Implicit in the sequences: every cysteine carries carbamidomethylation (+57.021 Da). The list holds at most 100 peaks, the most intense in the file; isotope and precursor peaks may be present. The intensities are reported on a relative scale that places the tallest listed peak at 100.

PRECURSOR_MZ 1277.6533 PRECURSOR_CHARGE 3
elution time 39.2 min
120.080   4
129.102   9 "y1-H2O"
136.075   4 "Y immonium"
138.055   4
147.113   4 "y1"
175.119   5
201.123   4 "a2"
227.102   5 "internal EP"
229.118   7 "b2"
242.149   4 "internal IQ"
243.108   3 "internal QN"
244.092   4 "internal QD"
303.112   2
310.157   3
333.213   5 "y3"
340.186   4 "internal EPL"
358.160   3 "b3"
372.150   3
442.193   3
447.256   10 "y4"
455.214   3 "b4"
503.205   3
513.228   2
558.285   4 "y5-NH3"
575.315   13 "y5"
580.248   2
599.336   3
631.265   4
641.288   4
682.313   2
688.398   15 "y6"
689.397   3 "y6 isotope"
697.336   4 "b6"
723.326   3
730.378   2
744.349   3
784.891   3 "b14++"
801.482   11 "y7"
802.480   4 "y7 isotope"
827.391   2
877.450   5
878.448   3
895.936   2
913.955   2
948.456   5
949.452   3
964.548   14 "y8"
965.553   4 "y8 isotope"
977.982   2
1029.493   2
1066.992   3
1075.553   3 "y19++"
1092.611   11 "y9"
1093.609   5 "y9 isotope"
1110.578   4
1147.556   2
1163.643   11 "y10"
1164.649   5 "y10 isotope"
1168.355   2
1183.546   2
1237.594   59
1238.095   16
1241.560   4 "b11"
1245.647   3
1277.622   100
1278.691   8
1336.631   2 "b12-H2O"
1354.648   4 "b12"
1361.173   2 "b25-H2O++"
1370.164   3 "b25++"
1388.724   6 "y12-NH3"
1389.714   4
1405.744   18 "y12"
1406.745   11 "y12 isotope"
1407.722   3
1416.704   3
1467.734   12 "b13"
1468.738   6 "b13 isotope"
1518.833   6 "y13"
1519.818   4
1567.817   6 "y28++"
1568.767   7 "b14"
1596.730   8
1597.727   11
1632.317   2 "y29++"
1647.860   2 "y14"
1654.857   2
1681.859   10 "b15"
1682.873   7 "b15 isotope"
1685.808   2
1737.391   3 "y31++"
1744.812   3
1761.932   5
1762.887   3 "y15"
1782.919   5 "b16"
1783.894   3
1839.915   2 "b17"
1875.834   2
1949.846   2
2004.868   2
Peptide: IDEPLEGSEDRIITITGTQDQ(+0.98)IQNAQYLLQNSVK 80%; IDEPLEGSEDRIITITGTQ(+0.98)DQIQNAQYLLQNSVK 10%
The fragments leave the site open.
Protein: Heterogeneous nuclear ribonucleoprotein K (HNRNPK, P61978) | Position in protein: 423-456 | Taxon: Homo sapiens | Measured neutral mass: 3829.938 Da

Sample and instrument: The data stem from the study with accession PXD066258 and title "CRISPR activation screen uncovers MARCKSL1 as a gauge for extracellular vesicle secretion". The sample was sourced from Homo sapiens. The peptides result from digestion with trypsin. The spectra were recorded with HCD fragmentation.